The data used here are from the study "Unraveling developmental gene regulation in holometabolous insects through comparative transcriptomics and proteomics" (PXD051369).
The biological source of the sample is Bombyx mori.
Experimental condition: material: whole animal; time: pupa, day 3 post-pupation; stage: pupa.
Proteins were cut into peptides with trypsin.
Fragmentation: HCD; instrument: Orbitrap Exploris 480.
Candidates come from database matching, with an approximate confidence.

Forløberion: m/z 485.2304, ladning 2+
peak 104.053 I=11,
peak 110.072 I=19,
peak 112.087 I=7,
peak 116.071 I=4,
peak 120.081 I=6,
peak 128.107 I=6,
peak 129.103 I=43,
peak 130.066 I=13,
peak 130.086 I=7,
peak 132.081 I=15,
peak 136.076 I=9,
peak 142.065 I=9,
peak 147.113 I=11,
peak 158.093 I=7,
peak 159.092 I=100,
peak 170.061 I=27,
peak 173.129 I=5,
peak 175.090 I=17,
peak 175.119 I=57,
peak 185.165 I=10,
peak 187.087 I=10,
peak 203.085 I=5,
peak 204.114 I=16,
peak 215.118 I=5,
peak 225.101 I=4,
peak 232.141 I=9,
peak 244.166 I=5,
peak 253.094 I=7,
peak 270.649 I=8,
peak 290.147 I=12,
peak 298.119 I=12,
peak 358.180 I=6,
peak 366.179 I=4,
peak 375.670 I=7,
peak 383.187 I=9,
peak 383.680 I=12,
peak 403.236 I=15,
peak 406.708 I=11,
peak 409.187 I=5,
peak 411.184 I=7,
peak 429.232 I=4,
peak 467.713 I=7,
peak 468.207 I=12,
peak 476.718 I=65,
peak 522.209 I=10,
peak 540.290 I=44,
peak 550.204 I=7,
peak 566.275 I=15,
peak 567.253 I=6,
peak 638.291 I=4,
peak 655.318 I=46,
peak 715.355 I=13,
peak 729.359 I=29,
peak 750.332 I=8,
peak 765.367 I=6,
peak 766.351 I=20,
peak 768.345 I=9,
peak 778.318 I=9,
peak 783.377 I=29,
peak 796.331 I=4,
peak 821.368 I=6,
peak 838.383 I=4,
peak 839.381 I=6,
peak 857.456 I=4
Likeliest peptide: WQDHLDR (99%)
Calculated mass: 968.4464 Da; Mass error: -0.2 ppm; Explained intensity: 55%; Bonds covered: 6 of 6; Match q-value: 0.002; Protein: Myofilin variant A (778476, A0A8R2C704); Location: 130-136; Measured neutral mass: 968.446 Da; Specificity: one end was not made by the enzyme
Peak labels: 110.072 [Imm-H]; 112.087 [Imm-R-NH3]; 158.093 [y1-NH3]; 159.092 [Imm-W]; 175.119 [y1]; 225.101 [int. DH-CO]; 253.094 [int. DH]; 270.649 [y4++]; 290.147 [y2]; 298.119 [b2-NH3]; 366.179 [int. DHL]; 383.187 [y6-H2O++]; 383.680 [y6-NH3++]; 403.236 [y3]; 476.718 [precursor-NH3++]; 540.290 [y4]; 550.204 [b4-NH3]; 638.291 [y5-NH3]; 655.318 [y5]; 765.367 [y6-H2O]; 766.351 [y6-NH3]; 778.318 [b6-NH3]; 783.377 [y6]